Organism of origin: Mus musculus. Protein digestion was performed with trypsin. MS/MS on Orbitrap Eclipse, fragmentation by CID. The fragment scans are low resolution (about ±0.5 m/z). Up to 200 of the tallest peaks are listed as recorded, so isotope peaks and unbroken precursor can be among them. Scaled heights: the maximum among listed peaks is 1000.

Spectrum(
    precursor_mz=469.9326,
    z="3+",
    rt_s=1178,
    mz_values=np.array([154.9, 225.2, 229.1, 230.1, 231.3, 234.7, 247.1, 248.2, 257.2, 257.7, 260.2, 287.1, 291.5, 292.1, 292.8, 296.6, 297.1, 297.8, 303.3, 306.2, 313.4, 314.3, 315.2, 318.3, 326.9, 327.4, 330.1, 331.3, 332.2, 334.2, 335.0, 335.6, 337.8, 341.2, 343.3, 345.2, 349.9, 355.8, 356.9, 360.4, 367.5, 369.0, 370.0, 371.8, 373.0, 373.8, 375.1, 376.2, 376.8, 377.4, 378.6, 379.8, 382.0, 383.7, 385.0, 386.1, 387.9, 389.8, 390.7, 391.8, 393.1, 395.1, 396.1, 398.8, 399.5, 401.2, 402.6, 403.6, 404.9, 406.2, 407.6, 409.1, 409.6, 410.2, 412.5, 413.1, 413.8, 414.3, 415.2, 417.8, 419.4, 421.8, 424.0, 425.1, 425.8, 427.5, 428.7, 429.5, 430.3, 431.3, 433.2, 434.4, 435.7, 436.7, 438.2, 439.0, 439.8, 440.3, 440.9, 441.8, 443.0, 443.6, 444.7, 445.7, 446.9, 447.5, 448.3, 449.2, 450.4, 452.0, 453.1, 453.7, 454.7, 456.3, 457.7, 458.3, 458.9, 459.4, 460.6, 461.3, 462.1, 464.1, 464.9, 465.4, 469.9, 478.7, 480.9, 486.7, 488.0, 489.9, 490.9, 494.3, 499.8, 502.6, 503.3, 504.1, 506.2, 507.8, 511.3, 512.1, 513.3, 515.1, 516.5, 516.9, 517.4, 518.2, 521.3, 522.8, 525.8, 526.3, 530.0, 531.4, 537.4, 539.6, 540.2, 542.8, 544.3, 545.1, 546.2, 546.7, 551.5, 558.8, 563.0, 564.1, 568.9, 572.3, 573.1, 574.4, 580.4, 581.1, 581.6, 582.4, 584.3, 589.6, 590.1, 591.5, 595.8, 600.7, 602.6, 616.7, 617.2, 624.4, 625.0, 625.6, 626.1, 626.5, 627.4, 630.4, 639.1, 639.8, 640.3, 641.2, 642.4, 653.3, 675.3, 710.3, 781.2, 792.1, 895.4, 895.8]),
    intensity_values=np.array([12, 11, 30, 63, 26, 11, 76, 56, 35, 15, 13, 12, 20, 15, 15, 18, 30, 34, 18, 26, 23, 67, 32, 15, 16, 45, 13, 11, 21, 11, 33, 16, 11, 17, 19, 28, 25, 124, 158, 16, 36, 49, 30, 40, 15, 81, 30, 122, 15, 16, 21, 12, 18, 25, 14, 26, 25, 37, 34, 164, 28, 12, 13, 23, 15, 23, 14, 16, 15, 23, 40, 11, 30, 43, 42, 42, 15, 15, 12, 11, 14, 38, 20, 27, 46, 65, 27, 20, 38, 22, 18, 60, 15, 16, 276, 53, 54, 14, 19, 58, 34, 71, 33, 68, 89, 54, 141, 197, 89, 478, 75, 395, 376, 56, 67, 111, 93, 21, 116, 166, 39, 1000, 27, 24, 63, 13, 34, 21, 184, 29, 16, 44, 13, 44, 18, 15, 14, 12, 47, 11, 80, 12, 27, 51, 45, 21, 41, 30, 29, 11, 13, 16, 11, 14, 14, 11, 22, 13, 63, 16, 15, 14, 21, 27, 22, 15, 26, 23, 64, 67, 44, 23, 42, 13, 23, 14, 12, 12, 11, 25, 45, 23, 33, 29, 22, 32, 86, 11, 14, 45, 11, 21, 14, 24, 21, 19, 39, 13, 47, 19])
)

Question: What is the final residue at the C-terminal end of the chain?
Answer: K, lysine.

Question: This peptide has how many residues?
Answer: 9 residues.

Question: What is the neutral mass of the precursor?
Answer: 1406.776 Da. Working: subtract the proton mass 1.00728 from the m/z, then multiply by 3.

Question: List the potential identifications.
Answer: (tmt)-HTNAGANHK(tmt)
Reliability: 99%

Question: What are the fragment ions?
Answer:
- 376.2: y1
- 513.3: y2
- 627.4: y3
- 582.4: b3
- 653.3: b4
- 355.8: b5²⁺
- 895.4: b7
- 448.3: b7²⁺
- 464.1: p-H2O³⁺

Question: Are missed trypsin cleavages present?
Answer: Missed sites: 0.